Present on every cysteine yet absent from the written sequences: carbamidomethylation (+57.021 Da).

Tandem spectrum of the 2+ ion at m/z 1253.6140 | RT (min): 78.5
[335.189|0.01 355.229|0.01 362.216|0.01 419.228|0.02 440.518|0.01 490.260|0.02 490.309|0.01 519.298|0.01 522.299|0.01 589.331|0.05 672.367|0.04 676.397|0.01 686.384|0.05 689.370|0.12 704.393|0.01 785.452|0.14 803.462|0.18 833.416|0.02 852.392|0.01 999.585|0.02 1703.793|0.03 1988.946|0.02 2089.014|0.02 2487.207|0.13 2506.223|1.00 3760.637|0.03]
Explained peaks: 335.189 y3+ +STK | 689.370 y6+ +PAW | 833.416 y8+ +GS | 1703.793 y16+ | 852.392 y16++ | 1988.946 y19+ +ATL | 419.228 b4+ | 589.331 b6+ +VA | 803.462 b8+ +TL | 999.585 b10+ +PV | 672.367 b7-H2O+ | 785.452 b8-H2O+ | 2506.223 prec+
Plausible peptides: {"VGYVVATLPVTDDDEVGSPAWSTK": "good, 90%"}
Modified residues: none | Theoretical neutral mass: 2505.2275 Da | Explained intensity: 83% | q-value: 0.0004 | Neutral mass: 2505.213 Da | Stretches of unproven order: V1-V4, T7-L8, P9-V10, T11-V16, G17-S18, P19-W21, S22-K24

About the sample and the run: Protease used: trypsin. Acquisition instrument: timsTOF Pro.